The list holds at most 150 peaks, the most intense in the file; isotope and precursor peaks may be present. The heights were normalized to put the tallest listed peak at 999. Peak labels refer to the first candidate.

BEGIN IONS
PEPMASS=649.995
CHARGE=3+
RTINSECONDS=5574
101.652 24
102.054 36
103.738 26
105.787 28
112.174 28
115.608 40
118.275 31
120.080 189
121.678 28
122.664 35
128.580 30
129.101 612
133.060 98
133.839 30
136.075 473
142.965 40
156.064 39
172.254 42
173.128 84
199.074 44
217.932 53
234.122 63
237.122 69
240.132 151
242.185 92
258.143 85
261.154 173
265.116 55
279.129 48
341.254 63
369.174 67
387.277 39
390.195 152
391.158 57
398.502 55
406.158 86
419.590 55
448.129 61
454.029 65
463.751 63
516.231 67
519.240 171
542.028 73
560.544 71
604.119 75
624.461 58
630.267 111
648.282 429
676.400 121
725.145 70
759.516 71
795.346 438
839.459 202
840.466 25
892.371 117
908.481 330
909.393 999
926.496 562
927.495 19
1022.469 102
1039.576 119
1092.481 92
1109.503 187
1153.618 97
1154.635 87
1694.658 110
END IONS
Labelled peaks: 133.060: y1 +N | 261.154: y2 +K | 390.195: y3 +E | 519.240: y4 +E | 648.282: y5 +E | 795.346: y6 +F | 909.393: y7 +N | 1022.469: y8 +I | 1109.503: y9 +S | 242.185: b2 +IK | 341.254: b3 +V | 676.400: b6 +AYT | 839.459: b7 +Y | 926.496: b8 +S | 463.751: b8^2+ | 1039.576: b9 +I | 1153.618: b10 +N | 630.267: y5-H2O | 892.371: y7-NH3 | 1092.481: y9-NH3 | 908.481: b8-H2O | 237.122: internal YT-CO | 240.132: internal EK-H2O | 258.143: internal EK | 265.116: internal YT | 391.158: internal NFE | 406.158: internal FEE | 516.231: internal EEEK | 102.054: imm. E | 120.080: imm. F | 136.075: imm. Y | 840.466: b7 13C | 927.495: b8 13C
First choice: IKVAYTYSINFEEEKN
Conf.: near certain
Competing matches: none
Formula: C89H134N20O29; Calculated mass: 1946.9626 Da; Share of listed intensity explained: 73%; Cleavages seen: 12 of 15; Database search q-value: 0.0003; Source protein: Transmembrane 9 superfamily member (TM9SF2, A0AAA9SD81); Species: Bos taurus; Order not fixed by the main ion series: I1-K2, A4-T6

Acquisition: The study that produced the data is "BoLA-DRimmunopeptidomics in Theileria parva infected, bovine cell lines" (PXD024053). Sample from Bos taurus. Immunopeptidomics of Theileria parva-infected bovine lymphocyte cell lines with defined BoLA genotypes, to identify parasite peptides presented by BoLA-I and BoLA-DR as candidate T-cell antigens. These runs hold BoLA-DR (ILA-21) eluted peptides from individual cell lines, split into pooled odd and even HPLC fractions. Protease digestion: not performed.